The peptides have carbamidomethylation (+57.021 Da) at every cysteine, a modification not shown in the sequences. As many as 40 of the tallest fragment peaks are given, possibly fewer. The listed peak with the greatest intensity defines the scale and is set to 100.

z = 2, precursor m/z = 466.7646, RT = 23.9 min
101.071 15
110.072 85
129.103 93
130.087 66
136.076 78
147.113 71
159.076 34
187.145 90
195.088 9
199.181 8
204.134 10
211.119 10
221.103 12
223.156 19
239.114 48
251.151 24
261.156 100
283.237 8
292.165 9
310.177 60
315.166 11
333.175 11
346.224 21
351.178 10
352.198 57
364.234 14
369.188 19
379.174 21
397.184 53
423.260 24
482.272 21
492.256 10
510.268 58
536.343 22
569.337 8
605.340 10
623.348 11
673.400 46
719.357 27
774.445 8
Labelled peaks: {"y1-H2O": 129.103, "H immonium": 110.072, "Y immonium": 136.076, "y1": 147.113, "y1-NH3": 130.087, "y2": 310.177, "b5": 510.268, "internal THI": 352.198, "b4": 397.184, "internal TH": 239.114, "y5": 673.400, "b2": 159.076, "internal HI": 251.151, "y3": 423.260, "y4": 536.343, "a5": 482.272, "b4-H2O": 379.174, "internal HI-CO": 223.156, "a4": 369.188, "internal HII": 364.234, "internal TH-H2O": 221.103, "b6": 623.348, "b5-H2O": 492.256, "internal TH-CO": 211.119, "b6-H2O": 605.340, "y2-H2O": 292.165, "y6": 774.445}
Likeliest peptide: SATHIIYK
How sure: 99%
Mods: none; Elemental formula: C43H69N11O12; Calculated mass: 931.5127 Da; Neutral mass: 931.515 Da; Residues whose order the peaks leave open: S1-A2

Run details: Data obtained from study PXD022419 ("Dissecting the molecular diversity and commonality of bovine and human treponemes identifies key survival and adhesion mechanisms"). Conditions of this sample: organism: Treponema pedis; material: cell pellet. Proteolytic enzyme: trypsin. Run on Q Exactive.